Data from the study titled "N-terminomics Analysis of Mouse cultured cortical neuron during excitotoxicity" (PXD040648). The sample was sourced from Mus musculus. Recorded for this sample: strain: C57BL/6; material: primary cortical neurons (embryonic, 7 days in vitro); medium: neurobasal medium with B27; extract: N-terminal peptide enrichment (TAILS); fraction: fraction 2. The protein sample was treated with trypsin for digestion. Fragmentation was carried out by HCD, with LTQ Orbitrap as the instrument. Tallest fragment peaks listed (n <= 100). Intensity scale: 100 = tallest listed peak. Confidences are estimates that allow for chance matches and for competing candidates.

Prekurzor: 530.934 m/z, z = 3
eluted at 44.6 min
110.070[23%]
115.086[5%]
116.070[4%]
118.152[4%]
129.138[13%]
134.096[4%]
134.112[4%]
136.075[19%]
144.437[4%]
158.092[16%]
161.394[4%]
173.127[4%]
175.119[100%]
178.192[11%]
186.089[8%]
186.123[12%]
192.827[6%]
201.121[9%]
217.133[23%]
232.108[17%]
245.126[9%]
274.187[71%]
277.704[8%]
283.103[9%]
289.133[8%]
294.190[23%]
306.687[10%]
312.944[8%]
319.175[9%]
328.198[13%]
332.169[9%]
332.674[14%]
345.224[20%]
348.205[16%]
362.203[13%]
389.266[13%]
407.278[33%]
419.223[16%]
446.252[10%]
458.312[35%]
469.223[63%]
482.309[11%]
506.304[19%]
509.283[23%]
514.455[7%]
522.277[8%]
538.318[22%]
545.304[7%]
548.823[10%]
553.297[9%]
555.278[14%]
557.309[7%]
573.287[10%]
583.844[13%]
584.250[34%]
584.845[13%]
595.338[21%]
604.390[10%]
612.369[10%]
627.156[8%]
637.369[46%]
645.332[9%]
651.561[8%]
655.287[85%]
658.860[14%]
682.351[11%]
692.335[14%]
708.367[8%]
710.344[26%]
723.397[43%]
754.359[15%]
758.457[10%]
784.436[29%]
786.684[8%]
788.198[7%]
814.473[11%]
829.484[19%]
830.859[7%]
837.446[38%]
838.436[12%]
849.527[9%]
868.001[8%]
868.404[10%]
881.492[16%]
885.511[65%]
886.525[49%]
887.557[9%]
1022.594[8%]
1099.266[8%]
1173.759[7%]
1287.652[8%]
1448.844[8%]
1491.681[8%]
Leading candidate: K[Dimethyl]HIMGQNVADYMR
Certainty: 0.85
Next best: anything else (0.15)
Monoisotopic mass: 1589.7807 Da
Backbone bonds with an ion: 10 of 12
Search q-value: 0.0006
Source protein: Large ribosomal subunit protein uL18 (Rpl5, P47962)
Protein positions: 197-209
Taxon: Mus musculus
Residues whose order the peaks leave open: K1-H2, Y11-M12
Ion assignments:
175.119: y1 +R
469.223: y3 +YM
584.250: y4 +D
655.287: y5 +A
754.359: y6 +V
868.404: y7 +N
294.190: b2 +K[Dimethyl]H
407.278: b3 +I
538.318: b4 +M
595.338: b5 +G
723.397: b6 +Q
362.203: b6^2
837.446: b7 +N
419.223: b7^2
158.092: y1-NH3
289.133: y2-NH3
389.266: b3-H2O
129.138: a1
110.070: imm H
136.075: imm Y